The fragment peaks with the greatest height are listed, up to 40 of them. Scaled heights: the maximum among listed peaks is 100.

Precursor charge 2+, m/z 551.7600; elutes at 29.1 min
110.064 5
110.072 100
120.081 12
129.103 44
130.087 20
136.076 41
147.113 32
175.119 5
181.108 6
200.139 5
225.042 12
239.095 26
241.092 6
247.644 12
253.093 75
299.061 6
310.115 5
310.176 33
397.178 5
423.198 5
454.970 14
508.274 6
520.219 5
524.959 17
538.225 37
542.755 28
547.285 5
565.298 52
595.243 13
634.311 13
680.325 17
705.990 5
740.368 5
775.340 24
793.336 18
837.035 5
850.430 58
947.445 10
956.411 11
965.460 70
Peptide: HDGLDGPTYK (high)
Formula: C48H71N13O17
Theoretical neutral mass: 1101.5091 Da
Precursor mass error: -3.3 ppm
Bonds covered: 8 of 9
Organism: Homo sapiens
Neutral mass: 1101.505 Da
Assignments:
m/z 110.072: imm. H
m/z 253.093: b2
m/z 965.460: y9
m/z 850.430: y8
m/z 565.298: y5
m/z 129.103: y1-H2O
m/z 136.076: imm. Y
m/z 538.225: b5
m/z 310.176: y2
m/z 147.113: y1
m/z 542.755: prec-H2O++
m/z 775.340: b8-H2O
m/z 130.087: y1-NH3
m/z 680.325: y6
m/z 595.243: b6
m/z 956.411: b9
m/z 947.445: y9-H2O
m/z 508.274: y4
m/z 547.285: y5-H2O
m/z 423.198: b4
m/z 520.219: b5-H2O
m/z 310.115: b3
m/z 397.178: b8++

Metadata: organism=Homo sapiens. Fragmentation = HCD.